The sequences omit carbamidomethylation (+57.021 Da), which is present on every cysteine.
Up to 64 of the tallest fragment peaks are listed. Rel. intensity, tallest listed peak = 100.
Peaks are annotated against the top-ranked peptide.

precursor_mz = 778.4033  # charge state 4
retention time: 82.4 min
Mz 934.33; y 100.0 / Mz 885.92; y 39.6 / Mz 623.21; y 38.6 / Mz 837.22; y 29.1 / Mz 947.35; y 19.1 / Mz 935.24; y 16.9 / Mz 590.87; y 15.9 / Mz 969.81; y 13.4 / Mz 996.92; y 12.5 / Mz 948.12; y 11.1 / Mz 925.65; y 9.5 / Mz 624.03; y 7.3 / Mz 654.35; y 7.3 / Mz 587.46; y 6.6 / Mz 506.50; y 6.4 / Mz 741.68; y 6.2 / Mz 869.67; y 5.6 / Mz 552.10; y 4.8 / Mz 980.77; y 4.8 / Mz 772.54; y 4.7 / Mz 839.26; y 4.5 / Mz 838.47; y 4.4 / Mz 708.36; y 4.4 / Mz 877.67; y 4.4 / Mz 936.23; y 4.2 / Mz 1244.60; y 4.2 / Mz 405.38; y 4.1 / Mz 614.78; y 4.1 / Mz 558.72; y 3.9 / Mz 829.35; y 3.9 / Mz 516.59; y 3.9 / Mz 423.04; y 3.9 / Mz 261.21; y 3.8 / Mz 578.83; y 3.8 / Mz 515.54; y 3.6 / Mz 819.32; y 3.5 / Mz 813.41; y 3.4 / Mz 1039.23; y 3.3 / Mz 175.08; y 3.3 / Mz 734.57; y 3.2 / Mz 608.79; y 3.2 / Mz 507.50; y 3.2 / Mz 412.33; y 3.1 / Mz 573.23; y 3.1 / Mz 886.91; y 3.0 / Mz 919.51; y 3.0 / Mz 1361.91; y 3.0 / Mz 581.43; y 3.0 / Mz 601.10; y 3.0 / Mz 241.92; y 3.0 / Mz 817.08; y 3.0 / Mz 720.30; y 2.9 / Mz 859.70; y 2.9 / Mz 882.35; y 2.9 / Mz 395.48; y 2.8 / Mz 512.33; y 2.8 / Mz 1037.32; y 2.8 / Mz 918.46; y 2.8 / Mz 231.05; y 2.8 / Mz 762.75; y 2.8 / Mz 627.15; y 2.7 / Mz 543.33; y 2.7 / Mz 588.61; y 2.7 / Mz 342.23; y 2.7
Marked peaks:
mz,ion
506.50,y4
837.22,y14^2
885.92,y15^2 +P
590.87,y15^3
934.33,y16^2 +P
969.81,y17^2 +A
877.67,b7
587.46,b11^2
817.08,b16^2
405.38,b3-H2O
395.48,a3
623.21,b12^2 or y16^3
Likeliest peptide: KFFPNNEGPAAAPPPPREPQSIFDAIFR
Estimated probability: 0.90
Chemical formula: C145H212N38O39
Precursor mass error: +2.2 ppm
Intensity explained: 52%
Cleavages seen: 7 of 27
Protein: DUF2155 domain-containing protein (BK022_17145, A0A1S1P394)
Location: 192-219
Precursor neutral mass: 3109.584 Da
Stretches of unproven order: K1-E7, G8-A11, R17-D24, A25-R28

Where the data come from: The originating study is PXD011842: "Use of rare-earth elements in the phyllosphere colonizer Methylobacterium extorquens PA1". The biological material was derived from Methylorubrum extorquens PA1. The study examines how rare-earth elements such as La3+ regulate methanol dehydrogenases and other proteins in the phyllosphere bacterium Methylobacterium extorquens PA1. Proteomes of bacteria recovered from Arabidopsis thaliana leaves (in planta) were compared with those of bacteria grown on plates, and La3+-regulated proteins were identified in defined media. The sample: strain: PA1; material: bacterial cells. The protease used was trypsin. The measurements used Orbitrap Fusion as the mass spectrometer and HCD for fragmentation. Fragment m/z values are accurate only to about 0.5.